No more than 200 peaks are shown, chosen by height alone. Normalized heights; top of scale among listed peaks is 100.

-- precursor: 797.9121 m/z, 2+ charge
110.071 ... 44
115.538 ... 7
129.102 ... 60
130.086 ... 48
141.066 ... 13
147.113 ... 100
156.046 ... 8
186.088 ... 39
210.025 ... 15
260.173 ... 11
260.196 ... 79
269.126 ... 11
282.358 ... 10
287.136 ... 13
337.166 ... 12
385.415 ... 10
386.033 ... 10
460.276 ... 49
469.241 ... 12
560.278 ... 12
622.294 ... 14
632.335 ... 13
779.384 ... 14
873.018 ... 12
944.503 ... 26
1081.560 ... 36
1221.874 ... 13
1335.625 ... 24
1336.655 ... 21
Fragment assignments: 147.113 -> y1, 260.196 -> y2, 460.276 -> y4, 632.335 -> y6, 944.503 -> y10, 1081.560 -> y11, 186.088 -> b2, 287.136 -> b3, 779.384 -> b9, 1335.625 -> b15, 129.102 -> y1-H2O, 130.086 -> y1-NH3, 269.126 -> b3-H2O, 110.071 -> imm(H)
Matches: {"ANTAGVHGAALGDAEIK": 0.99}
Mods: none | Share of listed intensity explained: 75% | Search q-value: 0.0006 | Precursor neutral mass: 1593.810 Da

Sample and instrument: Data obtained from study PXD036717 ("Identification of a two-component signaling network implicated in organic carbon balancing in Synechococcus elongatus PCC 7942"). organism=Synechococcus elongatus PCC 7942 = FACHB-805. The protein sample was treated with trypsin for digestion. The mass spectrometer was Q Exactive. Where isotope peaks gave a fragment's charge, it was converted to its singly charged m/z.